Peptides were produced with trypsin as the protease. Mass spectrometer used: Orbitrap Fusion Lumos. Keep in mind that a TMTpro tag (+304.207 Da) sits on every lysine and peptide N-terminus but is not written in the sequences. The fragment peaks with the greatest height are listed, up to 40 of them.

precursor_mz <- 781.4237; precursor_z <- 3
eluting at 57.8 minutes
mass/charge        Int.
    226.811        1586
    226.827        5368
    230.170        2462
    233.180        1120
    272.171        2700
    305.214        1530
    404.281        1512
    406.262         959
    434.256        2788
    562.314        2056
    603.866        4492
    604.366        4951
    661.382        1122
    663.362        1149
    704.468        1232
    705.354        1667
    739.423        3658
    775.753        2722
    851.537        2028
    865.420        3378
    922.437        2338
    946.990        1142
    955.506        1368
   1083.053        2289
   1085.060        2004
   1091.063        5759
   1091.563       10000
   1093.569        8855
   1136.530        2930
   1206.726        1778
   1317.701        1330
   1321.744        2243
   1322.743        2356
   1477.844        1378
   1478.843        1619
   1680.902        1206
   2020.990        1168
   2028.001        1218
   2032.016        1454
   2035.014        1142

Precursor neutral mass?
2341.249 Da [(m/z − 1.00728) × 3].

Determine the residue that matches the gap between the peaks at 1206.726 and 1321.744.
The spacing comes out at 115.018. That corresponds to aspartate (D), residue mass 115.027.

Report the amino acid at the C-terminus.
R (arginine).

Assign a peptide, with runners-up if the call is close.
EQTSDGVDQNLFKPR
Assignment confidence: 0.99

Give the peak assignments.
604.366 y7 2+ isotope; 603.866 y7 2+; 739.423 y10 2+; 865.420 b5; 1136.530 b8; 434.256 b1; 775.753 prec-NH3 3+; 272.171 y2; 1322.743 y8 isotope; 922.437 b6; 1321.744 y8; 562.314 b2; 851.537 y4; 1206.726 y7; 1478.843 y10 isotope; 305.214 intact tag; 1477.844 y10; 704.468 y3; 663.362 b3; 661.382 y8 2+; 406.262 a1

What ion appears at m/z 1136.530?
What appears at m/z 1136.530 is b8, namely the first 8 residues (EQTSDGVD), charge 1+.

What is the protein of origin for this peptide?
Uncharacterized protein (Bd0462, Q6MQK4), residues 333 to 347.

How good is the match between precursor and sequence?
The theoretical value, m/z 781.4247, yields a relative error of -1.3 ppm.

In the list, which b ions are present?
b1, b2, b3, b5, b6 and b8.